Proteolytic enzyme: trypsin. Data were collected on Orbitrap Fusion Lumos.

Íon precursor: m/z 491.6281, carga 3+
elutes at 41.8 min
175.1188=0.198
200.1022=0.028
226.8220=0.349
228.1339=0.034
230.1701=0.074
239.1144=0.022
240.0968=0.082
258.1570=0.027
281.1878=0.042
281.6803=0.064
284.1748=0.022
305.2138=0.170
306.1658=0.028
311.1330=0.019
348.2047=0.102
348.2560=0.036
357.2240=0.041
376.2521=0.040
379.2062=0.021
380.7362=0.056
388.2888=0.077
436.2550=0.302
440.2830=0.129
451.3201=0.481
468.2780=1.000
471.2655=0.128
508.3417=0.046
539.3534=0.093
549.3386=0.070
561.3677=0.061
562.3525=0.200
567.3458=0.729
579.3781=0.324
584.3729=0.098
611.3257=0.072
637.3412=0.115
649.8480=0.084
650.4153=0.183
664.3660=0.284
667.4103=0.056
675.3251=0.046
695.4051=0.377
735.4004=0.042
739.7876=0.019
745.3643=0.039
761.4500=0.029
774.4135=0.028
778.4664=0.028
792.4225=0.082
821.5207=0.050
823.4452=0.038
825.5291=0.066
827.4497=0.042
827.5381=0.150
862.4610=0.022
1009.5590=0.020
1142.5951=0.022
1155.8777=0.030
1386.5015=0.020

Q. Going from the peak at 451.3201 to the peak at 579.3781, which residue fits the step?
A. Difference 128.0580, in line with glutamine (Q) (residue mass 128.0586).

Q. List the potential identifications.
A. {"[+304.2071]-YVQQAQK[+304.2071]": "99%"}

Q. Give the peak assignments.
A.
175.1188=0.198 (?)
200.1022=0.028 (internal QA)
226.8220=0.349 (?)
228.1339=0.034 (internal VQ)
230.1701=0.074 (?)
239.1144=0.022 (?)
240.0968=0.082 (?)
258.1570=0.027 (?)
281.1878=0.042 (?)
281.6803=0.064 (y2-NH3^2+)
284.1748=0.022 (?)
305.2138=0.170 (cleaved tag)
306.1658=0.028 (?)
311.1330=0.019 (?)
348.2047=0.102 (?)
348.2560=0.036 (?)
357.2240=0.041 (?)
376.2521=0.040 (?)
379.2062=0.021 (?)
380.7362=0.056 (?)
388.2888=0.077 (?)
436.2550=0.302 (?)
440.2830=0.129 (a1)
451.3201=0.481 (y1)
468.2780=1.000 (b1)
471.2655=0.128 (?)
508.3417=0.046 (?)
539.3534=0.093 (a2)
549.3386=0.070 (b2-H2O)
561.3677=0.061 (y2-H2O)
562.3525=0.200 (y2-NH3)
567.3458=0.729 (b2)
579.3781=0.324 (y2)
584.3729=0.098 (?)
611.3257=0.072 (?)
637.3412=0.115 (?)
649.8480=0.084 (?)
650.4153=0.183 (y3)
664.3660=0.284 (?)
667.4103=0.056 (a3)
675.3251=0.046 (?)
695.4051=0.377 (b3)
735.4004=0.042 (?)
739.7876=0.019 (?)
745.3643=0.039 (?)
761.4500=0.029 (y4-NH3)
774.4135=0.028 (?)
778.4664=0.028 (y4)
792.4225=0.082 (?)
821.5207=0.050 (?)
823.4452=0.038 (?)
825.5291=0.066 (?)
827.4497=0.042 (?)
827.5381=0.150 (?)
862.4610=0.022 (?)
1009.5590=0.020 (?)
1142.5951=0.022 (?)
1155.8777=0.030 (?)
1386.5015=0.020 (?)